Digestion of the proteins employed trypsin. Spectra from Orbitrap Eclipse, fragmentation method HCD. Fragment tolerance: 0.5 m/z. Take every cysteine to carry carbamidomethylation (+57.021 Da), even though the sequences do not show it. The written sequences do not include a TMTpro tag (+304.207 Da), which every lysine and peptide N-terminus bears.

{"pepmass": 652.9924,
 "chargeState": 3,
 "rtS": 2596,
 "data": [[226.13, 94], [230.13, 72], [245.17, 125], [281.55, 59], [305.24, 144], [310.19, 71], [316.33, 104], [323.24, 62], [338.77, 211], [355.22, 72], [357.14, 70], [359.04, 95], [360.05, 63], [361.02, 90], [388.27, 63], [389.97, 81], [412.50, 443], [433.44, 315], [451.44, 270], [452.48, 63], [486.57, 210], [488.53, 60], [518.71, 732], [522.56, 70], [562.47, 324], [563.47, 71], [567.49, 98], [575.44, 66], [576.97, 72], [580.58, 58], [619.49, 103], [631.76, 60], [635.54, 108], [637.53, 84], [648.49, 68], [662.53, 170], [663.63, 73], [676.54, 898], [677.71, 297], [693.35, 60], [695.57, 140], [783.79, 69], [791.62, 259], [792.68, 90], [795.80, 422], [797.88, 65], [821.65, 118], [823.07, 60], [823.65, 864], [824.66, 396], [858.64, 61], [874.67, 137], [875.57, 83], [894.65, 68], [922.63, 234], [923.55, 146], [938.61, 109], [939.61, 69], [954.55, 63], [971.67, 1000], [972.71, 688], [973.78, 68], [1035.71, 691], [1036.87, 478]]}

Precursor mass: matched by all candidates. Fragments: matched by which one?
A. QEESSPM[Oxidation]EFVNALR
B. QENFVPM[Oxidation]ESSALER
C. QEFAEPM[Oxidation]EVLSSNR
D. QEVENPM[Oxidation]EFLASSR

Answer: B
The counts of b and y ions that match are 4 for A, 13 for B, 2 for C and 3 for D.

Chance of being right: 0.99
Peak labels:
ion	m/z
b4++	412.50
b1	433.44
y4	488.53
y9++	518.71
b2	562.47
b2 M+1	563.47
y5	575.44
y6	662.53
y6 M+1	663.63
b3	676.54
b3 M+1	677.71
y7	791.62
y7 M+1	792.68
b4	823.65
b4 M+1	824.66
a5	894.65
b5	922.63
b5 M+1	923.55
y8	938.61
y8 M+1	939.61
y9	1035.71
y9 M+1	1036.87